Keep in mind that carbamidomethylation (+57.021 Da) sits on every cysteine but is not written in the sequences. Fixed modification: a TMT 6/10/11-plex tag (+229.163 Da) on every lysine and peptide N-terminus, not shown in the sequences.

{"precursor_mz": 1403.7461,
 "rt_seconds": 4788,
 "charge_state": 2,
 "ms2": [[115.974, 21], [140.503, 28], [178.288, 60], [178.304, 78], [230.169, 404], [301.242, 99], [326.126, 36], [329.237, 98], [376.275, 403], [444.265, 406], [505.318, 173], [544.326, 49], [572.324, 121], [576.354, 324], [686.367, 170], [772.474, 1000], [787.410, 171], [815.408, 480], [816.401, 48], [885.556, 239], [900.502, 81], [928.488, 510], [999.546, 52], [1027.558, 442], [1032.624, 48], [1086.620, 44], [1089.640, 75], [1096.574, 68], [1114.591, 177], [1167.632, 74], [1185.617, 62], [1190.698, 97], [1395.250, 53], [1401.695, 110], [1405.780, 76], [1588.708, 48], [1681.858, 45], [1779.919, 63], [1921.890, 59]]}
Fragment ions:
230.169 → whole tag
301.242 → a1
329.237 → b1
376.275 → y1
444.265 → b2
505.318 → y2
544.326 → a3
572.324 → b3
576.354 → y3
686.367 → b4
772.474 → y5
787.410 → a5
815.408 → b5
885.556 → y6
928.488 → b6
1027.558 → b7
1032.624 → y7
1089.640 → y8
1096.574 → b8-H2O
1114.591 → b8
1167.632 → b9-H2O
1185.617 → b9
1190.698 → y9
1401.695 → b11
1405.780 → y11
1779.919 → y15
Peptide candidates:
1. VDQNELVSASESQTGFLPVAEK: firm, 99%
Mods: only the fixed ones; Molecular formula: C117[13C]8H202N28[15N]2O42; Theoretical neutral mass: 2805.4802 Da; Matched intensity: 90%; Bond coverage: 18 of 21; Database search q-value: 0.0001; Protein: High affinity cationic amino acid transporter 1 (Slc7a1, Q09143); Residues: 446-467; Observed mass: 2805.478 Da; Order not fixed by the main ion series: S10-E11, S12-Q13, P18-V19

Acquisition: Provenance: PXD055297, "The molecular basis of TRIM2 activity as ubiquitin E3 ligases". The study's record names Homo sapiens and Mus musculus. Recorded for this sample: method: TMT isobaric labelling, high pH reversed-phase fractionation, nanoLC-MS/MS DDA; fraction: fraction 11. Proteins were subjected to digestion with trypsin. Peptide fragmentation: HCD.